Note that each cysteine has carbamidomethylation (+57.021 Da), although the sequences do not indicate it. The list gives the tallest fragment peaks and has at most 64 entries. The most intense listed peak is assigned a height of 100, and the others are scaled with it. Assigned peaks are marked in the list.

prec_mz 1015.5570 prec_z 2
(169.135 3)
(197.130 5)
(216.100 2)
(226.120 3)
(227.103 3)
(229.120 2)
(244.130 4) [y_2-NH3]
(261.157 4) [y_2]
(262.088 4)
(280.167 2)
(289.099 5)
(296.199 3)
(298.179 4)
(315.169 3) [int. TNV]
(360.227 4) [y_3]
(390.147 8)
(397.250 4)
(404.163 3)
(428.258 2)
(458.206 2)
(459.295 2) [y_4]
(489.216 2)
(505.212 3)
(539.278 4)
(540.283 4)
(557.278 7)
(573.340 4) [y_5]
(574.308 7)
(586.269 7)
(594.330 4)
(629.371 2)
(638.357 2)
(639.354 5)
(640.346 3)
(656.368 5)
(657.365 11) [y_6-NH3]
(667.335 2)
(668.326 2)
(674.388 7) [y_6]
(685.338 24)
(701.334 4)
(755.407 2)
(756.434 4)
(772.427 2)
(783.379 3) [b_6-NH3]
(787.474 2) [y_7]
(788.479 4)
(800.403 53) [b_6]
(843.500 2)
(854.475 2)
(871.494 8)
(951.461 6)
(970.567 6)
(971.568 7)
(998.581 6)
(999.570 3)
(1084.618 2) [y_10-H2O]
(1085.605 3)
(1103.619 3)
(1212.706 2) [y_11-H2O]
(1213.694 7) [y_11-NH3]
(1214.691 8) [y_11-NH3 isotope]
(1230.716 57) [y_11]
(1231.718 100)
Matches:
#1 HLYEEKKSEVITNVVNK - good, 90%
Mods: none
Mass error: +7.4 ppm
Cleavages seen: 7 of 16
Observed mass: 2029.099 Da
Residues the ladder does not order: H1-K6, K7-V10, N16-K17

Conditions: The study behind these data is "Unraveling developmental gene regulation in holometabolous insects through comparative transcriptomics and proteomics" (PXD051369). Sample: Bombyx mori. The proteins had been digested by trypsin. Note that the data were acquired on Orbitrap Exploris 480 with HCD fragmentation.